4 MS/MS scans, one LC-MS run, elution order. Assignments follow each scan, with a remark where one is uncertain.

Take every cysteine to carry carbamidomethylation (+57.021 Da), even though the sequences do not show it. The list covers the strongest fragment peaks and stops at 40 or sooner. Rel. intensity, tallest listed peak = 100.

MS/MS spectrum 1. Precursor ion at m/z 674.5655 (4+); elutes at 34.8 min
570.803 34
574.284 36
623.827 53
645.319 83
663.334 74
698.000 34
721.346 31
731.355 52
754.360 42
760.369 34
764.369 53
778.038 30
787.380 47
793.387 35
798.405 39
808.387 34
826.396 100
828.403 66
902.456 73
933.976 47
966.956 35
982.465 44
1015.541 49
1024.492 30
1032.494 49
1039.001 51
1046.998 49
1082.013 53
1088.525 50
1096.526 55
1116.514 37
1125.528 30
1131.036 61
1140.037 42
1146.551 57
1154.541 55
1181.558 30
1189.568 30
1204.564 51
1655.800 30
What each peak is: no ion series assigned
Leading candidate: unassigned

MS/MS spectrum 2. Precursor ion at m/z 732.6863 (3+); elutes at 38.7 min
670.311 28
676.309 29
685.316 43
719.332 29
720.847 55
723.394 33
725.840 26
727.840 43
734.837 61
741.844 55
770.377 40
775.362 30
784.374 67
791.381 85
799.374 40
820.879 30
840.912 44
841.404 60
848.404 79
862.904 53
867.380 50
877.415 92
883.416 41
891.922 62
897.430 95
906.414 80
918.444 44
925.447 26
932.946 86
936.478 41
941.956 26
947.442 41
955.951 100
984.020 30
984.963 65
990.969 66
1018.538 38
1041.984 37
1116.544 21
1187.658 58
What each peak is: no ion series assigned
Leading candidate: unassigned

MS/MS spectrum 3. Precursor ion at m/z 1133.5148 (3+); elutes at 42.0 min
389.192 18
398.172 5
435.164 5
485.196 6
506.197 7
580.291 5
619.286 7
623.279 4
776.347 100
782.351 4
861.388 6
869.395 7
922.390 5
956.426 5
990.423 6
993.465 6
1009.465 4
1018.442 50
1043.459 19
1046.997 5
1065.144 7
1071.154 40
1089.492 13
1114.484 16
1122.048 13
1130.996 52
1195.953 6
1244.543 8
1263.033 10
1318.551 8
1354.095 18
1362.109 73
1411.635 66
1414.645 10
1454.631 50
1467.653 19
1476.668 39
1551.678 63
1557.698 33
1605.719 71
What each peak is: no ion series assigned
Leading candidate: no peptide assigned

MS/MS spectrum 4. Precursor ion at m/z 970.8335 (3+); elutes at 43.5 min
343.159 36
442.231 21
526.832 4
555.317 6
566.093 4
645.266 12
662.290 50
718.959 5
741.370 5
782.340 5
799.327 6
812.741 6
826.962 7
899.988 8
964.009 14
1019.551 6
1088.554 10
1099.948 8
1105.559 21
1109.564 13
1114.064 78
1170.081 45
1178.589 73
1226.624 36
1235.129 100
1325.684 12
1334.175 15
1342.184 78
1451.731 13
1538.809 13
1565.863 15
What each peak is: no ion series assigned
Leading candidate: unknown

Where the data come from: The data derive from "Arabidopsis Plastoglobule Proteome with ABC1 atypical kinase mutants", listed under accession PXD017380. Source species: Arabidopsis thaliana. The digest was prepared with trypsin. The measurements were made on Q Exactive.